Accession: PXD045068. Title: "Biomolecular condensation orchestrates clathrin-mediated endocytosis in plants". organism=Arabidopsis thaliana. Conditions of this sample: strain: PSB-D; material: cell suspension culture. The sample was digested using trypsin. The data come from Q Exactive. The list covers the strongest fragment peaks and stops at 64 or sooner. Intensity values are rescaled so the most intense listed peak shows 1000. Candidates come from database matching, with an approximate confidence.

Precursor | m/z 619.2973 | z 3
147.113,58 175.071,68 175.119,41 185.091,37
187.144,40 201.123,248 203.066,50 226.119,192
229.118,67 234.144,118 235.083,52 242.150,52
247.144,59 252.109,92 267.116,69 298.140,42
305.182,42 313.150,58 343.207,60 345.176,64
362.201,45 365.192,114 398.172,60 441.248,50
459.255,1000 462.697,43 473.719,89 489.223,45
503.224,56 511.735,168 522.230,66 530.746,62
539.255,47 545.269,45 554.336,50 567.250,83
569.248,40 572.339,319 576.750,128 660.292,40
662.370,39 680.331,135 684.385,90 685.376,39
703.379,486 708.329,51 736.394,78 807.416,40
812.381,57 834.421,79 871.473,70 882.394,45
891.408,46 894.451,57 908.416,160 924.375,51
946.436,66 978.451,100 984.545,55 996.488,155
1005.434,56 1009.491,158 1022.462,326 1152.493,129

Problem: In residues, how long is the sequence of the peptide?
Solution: Residue count: 17.

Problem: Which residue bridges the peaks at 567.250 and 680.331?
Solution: Spacing 113.081 -> leucine or isoleucine (L/I), residue mass 113.084.

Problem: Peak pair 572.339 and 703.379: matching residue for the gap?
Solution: The gap is 131.040, which matches methionine (M), residue mass 131.040.

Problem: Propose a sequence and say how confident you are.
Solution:
#1 DSINHLGGNNMMLPQSK (0.99)

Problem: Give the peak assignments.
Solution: 147.113 y1+; 234.144 y2+; 362.201 y3+; 459.255 y4+; 572.339 y5+; 703.379 y6+; 834.421 y7+; 203.066 b2+; 567.250 b5+; 680.331 b6+; 908.416 b9+; 1022.462 b10+; 511.735 b10++; 345.176 y3-NH3+; 441.248 y4-H2O+; 298.140 b3-H2O+; 1005.434 b10-NH3+; 503.224 b10-NH3++; 175.071 a2+; 539.255 a5+; 201.123 int. SI; 226.119 int. PQ; 252.109 int. NH; 313.150 int. PQS; 365.192 int. INH

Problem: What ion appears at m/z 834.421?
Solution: m/z 834.421, ion y7+, the last 7 residues (MMLPQSK), charge 1+.

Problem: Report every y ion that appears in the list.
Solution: y1, y2, y3, y4, y5, y6 and y7.

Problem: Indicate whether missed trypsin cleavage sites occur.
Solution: No missed sites.

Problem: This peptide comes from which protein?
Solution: Protein ESSENTIAL FOR POTEXVIRUS ACCUMULATION 1 (EXA1, Q9FMM3), residues 493 to 509; it is shared, with other genes numbering 4.